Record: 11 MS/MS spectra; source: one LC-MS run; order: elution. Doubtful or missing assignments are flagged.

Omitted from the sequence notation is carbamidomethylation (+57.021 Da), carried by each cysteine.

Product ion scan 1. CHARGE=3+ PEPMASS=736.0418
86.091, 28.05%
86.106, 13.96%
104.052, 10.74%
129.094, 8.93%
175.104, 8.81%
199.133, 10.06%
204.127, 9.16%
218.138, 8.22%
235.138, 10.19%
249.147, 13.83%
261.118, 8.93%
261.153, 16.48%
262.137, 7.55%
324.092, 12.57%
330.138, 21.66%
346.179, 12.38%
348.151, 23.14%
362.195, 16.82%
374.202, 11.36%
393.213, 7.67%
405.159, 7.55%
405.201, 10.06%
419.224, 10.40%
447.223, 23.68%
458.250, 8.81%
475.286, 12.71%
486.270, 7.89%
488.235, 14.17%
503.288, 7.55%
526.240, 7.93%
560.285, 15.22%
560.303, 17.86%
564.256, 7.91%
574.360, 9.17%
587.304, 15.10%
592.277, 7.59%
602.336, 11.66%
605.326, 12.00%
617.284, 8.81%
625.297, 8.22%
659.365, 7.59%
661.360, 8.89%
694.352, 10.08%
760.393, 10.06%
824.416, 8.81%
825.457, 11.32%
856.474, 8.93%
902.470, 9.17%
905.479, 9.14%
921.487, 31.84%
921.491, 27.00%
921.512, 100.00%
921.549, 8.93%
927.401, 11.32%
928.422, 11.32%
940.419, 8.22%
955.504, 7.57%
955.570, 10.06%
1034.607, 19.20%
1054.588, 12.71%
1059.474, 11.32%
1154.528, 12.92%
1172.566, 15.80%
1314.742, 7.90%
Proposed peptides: {"IYQTVYCMLIPSYVLTNK": 0.90}
PTMs: only the fixed ones; Monoisotopic mass: 2205.1214 Da
Peak annotations: y2 (261.153), y4 (475.286), y5 (574.360), y8 (921.512), y9 (1034.607), b5 (605.326), b7 (928.422), b8 (1059.474), b9 (1172.566), b9-H2O (1154.528), internal PSYVLT (661.360), M immonium (104.052)

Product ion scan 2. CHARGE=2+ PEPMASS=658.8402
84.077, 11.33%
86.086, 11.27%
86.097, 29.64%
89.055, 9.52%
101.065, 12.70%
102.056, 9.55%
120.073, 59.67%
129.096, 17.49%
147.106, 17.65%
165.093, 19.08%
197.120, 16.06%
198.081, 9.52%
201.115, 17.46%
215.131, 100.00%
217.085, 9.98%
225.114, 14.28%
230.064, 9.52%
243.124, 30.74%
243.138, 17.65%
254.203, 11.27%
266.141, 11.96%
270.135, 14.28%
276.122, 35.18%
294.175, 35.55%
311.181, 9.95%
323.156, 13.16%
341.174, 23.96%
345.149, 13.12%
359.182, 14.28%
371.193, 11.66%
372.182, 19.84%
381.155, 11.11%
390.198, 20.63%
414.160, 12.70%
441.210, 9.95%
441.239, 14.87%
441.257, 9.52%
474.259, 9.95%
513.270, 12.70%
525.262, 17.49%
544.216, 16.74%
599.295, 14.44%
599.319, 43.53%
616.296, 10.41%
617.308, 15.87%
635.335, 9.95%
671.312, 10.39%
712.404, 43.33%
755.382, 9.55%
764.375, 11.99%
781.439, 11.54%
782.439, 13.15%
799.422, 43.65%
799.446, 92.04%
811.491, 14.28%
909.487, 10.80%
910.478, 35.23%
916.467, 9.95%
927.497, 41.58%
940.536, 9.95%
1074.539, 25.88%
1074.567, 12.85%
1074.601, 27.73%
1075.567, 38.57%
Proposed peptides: {"EIFQSISAFFK": 0.99}
PTMs: none; Monoisotopic mass: 1315.6812 Da; Taxon: Helicobacter pylori
Peak annotations: y3 (441.257), y5 (599.319), y6 (712.404), y7 (799.446), y8 (927.497), y9 (1074.567), b2 (243.138), b3 (390.198), y7-H2O (781.439), y8-H2O (909.487), y8-NH3 (910.478), a1 (102.056), L/I immonium (86.097)

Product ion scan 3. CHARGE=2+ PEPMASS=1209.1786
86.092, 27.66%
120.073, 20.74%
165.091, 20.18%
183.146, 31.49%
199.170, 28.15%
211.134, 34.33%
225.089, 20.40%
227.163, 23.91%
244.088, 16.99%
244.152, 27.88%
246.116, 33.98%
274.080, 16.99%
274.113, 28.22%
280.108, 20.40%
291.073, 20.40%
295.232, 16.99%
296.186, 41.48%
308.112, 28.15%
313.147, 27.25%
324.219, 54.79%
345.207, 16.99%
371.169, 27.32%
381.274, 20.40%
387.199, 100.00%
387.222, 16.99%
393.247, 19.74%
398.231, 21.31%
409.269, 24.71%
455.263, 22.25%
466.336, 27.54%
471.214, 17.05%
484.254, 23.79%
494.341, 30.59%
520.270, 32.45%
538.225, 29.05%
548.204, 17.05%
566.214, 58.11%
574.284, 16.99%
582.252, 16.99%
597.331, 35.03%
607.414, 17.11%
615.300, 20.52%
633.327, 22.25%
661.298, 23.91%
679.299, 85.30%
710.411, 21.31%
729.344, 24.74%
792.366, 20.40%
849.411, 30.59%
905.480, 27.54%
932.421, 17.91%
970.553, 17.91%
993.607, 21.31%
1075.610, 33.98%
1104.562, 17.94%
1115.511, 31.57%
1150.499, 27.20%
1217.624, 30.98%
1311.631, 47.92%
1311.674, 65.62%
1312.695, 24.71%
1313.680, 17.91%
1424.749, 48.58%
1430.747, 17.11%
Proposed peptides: {"ILCLPLIGIIPEDSHIISATNK": 0.60}
Peak annotations: y5 (520.270), y12 (1311.674), y13 (1424.749), b3 (387.199), b5 (597.331), b6 (710.411), b9 (993.607)

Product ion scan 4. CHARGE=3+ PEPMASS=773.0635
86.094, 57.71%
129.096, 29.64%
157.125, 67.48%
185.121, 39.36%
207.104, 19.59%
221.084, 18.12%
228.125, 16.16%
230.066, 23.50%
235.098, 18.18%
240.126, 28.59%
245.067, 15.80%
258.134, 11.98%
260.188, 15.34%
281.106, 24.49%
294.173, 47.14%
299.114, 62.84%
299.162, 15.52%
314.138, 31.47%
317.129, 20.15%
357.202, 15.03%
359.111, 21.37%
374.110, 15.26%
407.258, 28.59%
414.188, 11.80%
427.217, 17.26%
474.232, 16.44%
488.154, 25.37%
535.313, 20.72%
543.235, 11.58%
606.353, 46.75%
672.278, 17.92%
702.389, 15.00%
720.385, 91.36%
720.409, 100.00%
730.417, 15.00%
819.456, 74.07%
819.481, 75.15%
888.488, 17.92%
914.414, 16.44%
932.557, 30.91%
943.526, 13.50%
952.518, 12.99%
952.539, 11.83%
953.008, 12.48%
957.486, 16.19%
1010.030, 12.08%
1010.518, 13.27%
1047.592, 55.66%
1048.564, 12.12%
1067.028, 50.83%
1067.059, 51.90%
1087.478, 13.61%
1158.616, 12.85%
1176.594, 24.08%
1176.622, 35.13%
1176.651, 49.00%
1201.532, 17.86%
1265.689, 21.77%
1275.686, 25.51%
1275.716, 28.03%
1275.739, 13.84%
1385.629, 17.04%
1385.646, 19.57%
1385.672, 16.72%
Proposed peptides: {"ALNDEELEKVEDLVNAQIFK": 0.99}
PTMs: none; Monoisotopic mass: 2316.1849 Da; Taxon: Helicobacter pylori
Peak annotations: y3 (407.258), y5 (606.353), y6 (720.409), y7 (819.481), y8 (932.557), y9 (1047.592), y10 (1176.622), y11 (1275.686), y12++ (702.389), y16++ (952.518), y17++ (1010.030), y18++ (1067.028), b5 (543.235), b6 (672.278), b8 (914.414), b12 (1385.646), y10-H2O (1158.616), L/I immonium (86.094)

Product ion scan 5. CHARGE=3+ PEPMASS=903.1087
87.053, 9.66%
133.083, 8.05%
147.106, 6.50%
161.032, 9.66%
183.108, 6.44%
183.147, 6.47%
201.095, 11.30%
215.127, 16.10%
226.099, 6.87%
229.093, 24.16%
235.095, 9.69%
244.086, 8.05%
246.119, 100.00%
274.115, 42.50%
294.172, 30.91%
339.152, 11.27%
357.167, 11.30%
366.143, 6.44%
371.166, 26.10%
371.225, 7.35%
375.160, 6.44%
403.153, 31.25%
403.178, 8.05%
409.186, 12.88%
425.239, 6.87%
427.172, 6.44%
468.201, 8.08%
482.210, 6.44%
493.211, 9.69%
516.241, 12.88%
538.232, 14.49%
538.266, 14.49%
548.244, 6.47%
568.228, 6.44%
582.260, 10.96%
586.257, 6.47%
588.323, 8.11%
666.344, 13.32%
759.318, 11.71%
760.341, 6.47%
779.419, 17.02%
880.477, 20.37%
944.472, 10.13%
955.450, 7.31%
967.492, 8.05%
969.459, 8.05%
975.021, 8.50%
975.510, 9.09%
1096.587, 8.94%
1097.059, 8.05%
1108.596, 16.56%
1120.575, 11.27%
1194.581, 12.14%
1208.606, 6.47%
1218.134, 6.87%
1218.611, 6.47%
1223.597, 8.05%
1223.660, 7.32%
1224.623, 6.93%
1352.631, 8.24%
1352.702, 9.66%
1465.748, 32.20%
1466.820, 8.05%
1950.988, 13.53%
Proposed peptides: {"CIELNEPICILEDDITLKEDFK": 0.90}
PTMs: only the fixed ones; Monoisotopic mass: 2706.3132 Da
Peak annotations: y2 (294.172), y5 (666.344), y6 (779.419), y7 (880.477), y9 (1108.596), y10 (1223.597), y11 (1352.631), y12 (1465.748), b2 (274.115), b3 (403.153), b4 (516.241), b6 (759.318), b8 (969.459), y20-H2O++ (1208.606), a3 (375.160), N immonium (87.053)

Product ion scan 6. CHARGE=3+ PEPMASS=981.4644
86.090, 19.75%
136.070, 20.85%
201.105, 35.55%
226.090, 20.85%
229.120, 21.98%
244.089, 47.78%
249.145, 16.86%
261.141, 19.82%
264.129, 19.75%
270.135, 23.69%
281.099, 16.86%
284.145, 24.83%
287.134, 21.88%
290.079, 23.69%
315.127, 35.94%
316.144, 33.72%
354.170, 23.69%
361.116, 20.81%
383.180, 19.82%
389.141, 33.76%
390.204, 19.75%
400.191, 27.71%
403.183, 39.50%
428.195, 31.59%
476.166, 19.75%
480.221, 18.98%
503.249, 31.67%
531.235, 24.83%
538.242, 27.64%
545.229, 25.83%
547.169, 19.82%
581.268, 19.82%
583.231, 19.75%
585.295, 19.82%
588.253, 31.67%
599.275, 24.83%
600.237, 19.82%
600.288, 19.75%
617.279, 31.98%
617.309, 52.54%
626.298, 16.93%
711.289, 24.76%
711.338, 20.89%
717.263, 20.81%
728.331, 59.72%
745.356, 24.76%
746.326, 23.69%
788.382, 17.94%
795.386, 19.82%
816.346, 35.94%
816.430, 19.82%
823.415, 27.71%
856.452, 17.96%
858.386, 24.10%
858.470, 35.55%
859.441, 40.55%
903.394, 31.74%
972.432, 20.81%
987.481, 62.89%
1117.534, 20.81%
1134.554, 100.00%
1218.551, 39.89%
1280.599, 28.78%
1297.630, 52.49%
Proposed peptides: {"AGDAICEVSSIDLSNLYFELQNNQNK": 0.90}
PTMs: only the fixed ones; Monoisotopic mass: 2941.3764 Da
Peak annotations: y4 (503.249), y5 (617.309), y6 (745.356), y8 (987.481), y9 (1134.554), y10 (1297.630), b3 (244.089), b4 (315.127), b6 (588.253), b8 (816.346), b9 (903.394), b12 (1218.551), y6-NH3 (728.331), y9-NH3 (1117.534), y10-NH3 (1280.599), a4 (287.134), internal FEL (390.204), internal EVSS (403.183)

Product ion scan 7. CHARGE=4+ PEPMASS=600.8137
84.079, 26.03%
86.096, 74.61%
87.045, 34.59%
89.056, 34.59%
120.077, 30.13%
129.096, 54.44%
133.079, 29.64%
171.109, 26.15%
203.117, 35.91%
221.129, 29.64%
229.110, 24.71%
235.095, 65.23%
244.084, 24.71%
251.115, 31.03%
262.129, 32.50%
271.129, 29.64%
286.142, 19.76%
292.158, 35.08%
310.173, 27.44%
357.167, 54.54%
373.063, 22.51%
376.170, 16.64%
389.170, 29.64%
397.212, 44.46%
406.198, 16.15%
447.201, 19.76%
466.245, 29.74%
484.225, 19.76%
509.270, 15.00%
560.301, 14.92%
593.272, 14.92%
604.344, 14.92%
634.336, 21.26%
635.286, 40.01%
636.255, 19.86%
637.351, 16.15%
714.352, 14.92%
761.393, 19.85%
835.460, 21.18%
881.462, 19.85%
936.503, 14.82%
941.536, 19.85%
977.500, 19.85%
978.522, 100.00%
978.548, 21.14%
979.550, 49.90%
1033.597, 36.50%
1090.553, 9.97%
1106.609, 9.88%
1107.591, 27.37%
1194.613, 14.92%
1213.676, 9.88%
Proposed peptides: {"FMIQDLLGNVYKPLGNLSSYK": 0.90}
PTMs: none; Monoisotopic mass: 2399.2559 Da
Peak annotations: y2 (310.173), y3 (397.212), y8 (881.462), y9 (978.522), y10 (1106.609), b5 (635.286), y14-H2O++ (761.393), a2 (251.115), K-NH3 immonium (84.079), L/I immonium (86.096), F immonium (120.077)

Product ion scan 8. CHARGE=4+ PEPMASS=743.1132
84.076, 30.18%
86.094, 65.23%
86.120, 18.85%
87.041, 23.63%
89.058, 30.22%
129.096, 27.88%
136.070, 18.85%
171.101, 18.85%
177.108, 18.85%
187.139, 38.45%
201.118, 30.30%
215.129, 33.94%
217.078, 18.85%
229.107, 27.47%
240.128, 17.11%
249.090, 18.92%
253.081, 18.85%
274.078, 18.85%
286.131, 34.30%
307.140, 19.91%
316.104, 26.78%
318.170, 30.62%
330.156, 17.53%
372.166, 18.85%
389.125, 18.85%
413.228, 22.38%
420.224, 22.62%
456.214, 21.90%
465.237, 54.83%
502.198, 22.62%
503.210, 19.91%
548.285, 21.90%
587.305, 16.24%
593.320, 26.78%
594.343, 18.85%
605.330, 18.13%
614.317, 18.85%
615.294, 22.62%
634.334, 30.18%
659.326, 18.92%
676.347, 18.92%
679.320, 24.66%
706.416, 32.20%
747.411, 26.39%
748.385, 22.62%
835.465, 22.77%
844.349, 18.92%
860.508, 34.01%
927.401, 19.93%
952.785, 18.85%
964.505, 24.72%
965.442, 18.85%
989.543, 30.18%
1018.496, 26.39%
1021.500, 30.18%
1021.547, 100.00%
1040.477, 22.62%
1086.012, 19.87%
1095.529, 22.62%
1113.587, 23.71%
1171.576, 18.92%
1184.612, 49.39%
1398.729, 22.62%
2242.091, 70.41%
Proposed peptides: {"LGDTDLIAEVEHDYTIYGEELKFGGGK": 0.90}
PTMs: none; Monoisotopic mass: 2968.4342 Da; Taxon: Helicobacter pylori
Peak annotations: y5 (465.237), y7 (706.416), y8 (835.465), y9 (964.505), y10 (1021.547), y11 (1184.612), y13 (1398.729), y18++ (1021.500), y19++ (1086.012), y20 (2242.091), y26+++ (952.785), b6 (615.294), a6 (587.305), internal GDTD (389.125), L/I immonium (86.094)

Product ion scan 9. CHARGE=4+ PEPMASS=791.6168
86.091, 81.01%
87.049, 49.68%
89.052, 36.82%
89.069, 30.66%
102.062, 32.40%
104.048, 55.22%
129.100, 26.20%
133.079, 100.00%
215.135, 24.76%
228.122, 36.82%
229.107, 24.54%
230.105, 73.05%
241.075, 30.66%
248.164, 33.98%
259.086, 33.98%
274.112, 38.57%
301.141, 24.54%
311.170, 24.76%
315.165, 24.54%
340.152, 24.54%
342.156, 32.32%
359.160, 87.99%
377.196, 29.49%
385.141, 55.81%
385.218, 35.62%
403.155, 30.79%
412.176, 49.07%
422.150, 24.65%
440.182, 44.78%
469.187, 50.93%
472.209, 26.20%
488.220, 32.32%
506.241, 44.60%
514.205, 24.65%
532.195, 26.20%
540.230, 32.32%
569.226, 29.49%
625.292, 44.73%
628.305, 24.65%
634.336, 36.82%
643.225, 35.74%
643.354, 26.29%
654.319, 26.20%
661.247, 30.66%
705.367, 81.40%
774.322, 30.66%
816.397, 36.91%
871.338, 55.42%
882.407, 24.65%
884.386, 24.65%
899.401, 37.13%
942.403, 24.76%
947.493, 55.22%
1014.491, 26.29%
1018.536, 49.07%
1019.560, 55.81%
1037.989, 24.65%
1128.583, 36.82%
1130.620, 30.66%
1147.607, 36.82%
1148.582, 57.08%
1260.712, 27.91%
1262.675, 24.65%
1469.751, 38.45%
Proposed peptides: {"[+42.0106]-MTQEELDALMNGGDLENLEALEAKEETK": 0.90}
PTMs: acetylation on the N-terminus; Monoisotopic mass: 3162.4584 Da
Peak annotations: y2 (248.164), y3 (377.196), y4 (506.241), y5 (634.336), y6 (705.367), y8 (947.493), y9 (1018.536), y10 (1147.607), b3 (403.155), b4 (532.195), b5 (661.247), b6 (774.322), y1-H2O (129.100), y7-H2O (816.397), b4-H2O (514.205), b5-H2O (643.225), b7-H2O (871.338), b8-H2O (942.403)

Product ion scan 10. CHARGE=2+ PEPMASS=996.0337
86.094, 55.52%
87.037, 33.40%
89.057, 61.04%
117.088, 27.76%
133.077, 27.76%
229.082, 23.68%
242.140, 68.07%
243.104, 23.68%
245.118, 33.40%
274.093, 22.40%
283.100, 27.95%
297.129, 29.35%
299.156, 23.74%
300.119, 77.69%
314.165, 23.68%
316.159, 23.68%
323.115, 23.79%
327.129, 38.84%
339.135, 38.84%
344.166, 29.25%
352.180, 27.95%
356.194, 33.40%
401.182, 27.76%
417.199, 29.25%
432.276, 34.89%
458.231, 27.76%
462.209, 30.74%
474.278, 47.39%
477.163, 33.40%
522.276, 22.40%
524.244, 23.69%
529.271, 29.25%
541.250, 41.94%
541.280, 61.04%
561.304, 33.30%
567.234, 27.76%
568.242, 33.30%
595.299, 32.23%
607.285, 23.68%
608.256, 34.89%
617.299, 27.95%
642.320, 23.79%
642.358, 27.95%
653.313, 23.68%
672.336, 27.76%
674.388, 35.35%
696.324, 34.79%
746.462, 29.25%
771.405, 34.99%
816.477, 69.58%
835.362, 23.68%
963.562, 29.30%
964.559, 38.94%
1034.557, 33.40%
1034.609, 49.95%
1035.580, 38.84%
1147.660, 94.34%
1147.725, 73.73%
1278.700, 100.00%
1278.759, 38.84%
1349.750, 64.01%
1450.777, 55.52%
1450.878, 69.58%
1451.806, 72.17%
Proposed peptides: {"LQNNATAMLAFAALESVVK": 0.90}
PTMs: none; Monoisotopic mass: 1990.0557 Da
Peak annotations: y4 (432.276), y8 (816.477), y9 (963.562), y11 (1147.660), y12 (1278.700), y13 (1349.750), y14 (1450.777), b3 (356.194), b5 (541.280), b6 (642.320), b5-NH3 (524.244), b7-NH3 (696.324), L/I immonium (86.094)

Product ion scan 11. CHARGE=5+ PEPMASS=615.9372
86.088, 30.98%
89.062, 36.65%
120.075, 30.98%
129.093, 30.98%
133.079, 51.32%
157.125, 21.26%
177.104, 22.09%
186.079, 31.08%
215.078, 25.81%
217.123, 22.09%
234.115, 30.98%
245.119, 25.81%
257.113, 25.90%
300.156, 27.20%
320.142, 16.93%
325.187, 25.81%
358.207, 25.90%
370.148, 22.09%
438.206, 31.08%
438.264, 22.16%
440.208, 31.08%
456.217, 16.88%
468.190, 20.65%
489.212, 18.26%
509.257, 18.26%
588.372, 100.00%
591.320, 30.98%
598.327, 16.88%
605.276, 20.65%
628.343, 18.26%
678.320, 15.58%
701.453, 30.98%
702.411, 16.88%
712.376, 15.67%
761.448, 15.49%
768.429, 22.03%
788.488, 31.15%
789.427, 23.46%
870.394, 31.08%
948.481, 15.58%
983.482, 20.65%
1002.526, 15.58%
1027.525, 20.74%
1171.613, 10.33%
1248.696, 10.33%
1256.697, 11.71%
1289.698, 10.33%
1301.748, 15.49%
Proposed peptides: {"ANALDLIGFNFPFIIKPNSAGSSLGVSVVK": 0.60}
Peak annotations: y6 (588.372), y7 (701.453), y8 (788.488), y9++ (438.264), b6 (598.327), b8 (768.429)

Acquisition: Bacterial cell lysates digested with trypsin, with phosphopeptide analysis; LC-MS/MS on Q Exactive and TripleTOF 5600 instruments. Experimental condition: organism: Helicobacter pylori. Digestion: trypsin.